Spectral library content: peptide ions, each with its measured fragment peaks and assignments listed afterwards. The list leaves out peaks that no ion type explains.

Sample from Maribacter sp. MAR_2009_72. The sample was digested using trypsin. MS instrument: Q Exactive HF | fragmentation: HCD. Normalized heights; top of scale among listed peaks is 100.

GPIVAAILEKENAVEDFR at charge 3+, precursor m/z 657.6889
155.08 78 b2
175.12 36 y1
240.17 25 a3
242.15 31 internal VAA
256.17 18 internal AAI
268.17 44 b3
322.19 100 y2
339.24 17 a4
367.24 16 b4
648.31 38 y5-NH3
665.33 18 y5
675.34 19 y11++
736.36 20 y6
767.41 18 y13++
802.92 25 y14++
803.42 37 y14++ 13C
850.40 25 y7
852.45 30 y15++
979.44 38 y8
1107.55 30 y9
1236.59 21 y10
1349.69 23 y11
Estimated probability: 99%

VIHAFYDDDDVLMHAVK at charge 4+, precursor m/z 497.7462
147.11 66 y1
185.16 30 a2
317.22 30 y3
322.19 19 internal IHA
340.14 24 internal MHA
346.09 43 internal DDD
349.71 18 y6++
350.22 52 b3
382.19 20 internal LMH
421.26 68 b4
453.23 27 internal LMHA
454.28 51 y4
461.11 26 internal DDDD
469.26 19 internal IHAF
568.33 70 b5
585.32 83 y5
698.40 100 y6
797.47 24 y7
Estimated probability: 99%

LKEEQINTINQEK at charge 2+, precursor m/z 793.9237
129.10 100 y1-H2O
147.11 11 y1
242.19 27 b2
258.14 14 y2-H2O
371.23 16 b3
404.22 7 y3
480.26 78 y8++
501.23 10 y4-NH3
518.26 30 y4
732.39 15 y6
737.38 11 y12++
741.41 8 b6
846.43 36 y7
959.51 23 y8
1070.56 11 y9-NH3
1087.58 10 y9
1183.64 7 b10
1216.62 17 y10
1328.62 9 y11-NH3
1345.65 46 y11
Estimated probability: 99%